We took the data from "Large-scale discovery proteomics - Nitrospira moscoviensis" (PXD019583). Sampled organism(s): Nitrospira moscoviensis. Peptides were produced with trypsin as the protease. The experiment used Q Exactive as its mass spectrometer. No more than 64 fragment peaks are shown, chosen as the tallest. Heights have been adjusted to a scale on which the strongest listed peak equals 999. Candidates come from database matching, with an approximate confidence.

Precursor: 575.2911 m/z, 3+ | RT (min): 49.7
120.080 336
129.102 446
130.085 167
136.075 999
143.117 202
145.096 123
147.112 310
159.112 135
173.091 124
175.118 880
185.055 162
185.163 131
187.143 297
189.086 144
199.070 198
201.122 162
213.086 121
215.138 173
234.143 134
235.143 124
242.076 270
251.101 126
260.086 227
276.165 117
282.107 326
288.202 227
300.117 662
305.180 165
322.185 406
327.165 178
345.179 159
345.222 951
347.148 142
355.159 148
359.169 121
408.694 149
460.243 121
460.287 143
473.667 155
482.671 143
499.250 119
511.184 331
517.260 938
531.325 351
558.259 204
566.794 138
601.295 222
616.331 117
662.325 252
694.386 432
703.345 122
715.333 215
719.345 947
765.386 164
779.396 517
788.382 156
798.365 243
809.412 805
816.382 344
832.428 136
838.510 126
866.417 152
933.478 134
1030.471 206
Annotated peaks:
175.118 y1
460.287 y4
531.325 y5
694.386 y6
809.412 y7
359.169 b3
601.295 b5
715.333 b6
816.382 b7
408.694 b7^2
1030.471 b9
185.055 b2-H2O
798.365 b7-H2O
788.382 a7
136.075 Imm-Y
Shortlist: {"SDRLENTVDYATIAR": "99%"}
Mods: none
Precursor error: -1.3 ppm
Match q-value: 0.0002